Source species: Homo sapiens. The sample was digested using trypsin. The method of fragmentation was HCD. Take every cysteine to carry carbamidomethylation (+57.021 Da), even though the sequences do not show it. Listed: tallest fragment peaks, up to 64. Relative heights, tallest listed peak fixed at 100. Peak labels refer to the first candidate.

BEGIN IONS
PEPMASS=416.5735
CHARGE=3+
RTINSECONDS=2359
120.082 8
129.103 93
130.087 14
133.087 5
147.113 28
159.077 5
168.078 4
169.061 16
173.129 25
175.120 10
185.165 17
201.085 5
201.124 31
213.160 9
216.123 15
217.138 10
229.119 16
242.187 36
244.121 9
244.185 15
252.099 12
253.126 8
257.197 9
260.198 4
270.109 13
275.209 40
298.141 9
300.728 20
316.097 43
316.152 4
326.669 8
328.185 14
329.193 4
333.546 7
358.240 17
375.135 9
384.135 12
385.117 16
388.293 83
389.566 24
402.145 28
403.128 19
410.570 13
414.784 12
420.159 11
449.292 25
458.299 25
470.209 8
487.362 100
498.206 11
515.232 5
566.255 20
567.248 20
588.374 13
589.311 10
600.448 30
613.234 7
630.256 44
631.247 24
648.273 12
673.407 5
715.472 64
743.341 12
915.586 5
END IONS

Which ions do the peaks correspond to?
y1 147.11, y2 275.21, y3 388.29, y4 487.36, y4(2+) 244.19, y5 600.45, y5(2+) 300.73, y6 715.47, y6(2+) 358.24, y7(2+) 414.78, y8 915.59, y8(2+) 458.30, b4 420.16, b6 648.27, y1-H2O 129.10, y1-NH3 130.09, y2-H2O 257.20, y8-H2O(2+) 449.29, b2-H2O 168.08, b2-NH3 169.06, b3-NH3 316.10, b4-H2O 402.15, b4-NH3 403.13, b5-H2O 515.23, b6-H2O 630.26, b6-NH3 631.25, b7-H2O 743.34, precursor-H2O(3+) 410.57, internal SL-CO 173.13, internal IV-CO 185.17, internal SL 201.12, internal IV 213.16, internal LD 229.12, internal LK 242.19, internal SLD-H2O 298.14, internal SLD 316.15

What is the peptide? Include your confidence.
QGM[+15.9949]SLDIVLKK
Reliability: confident

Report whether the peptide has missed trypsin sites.
1 left uncut: after K10.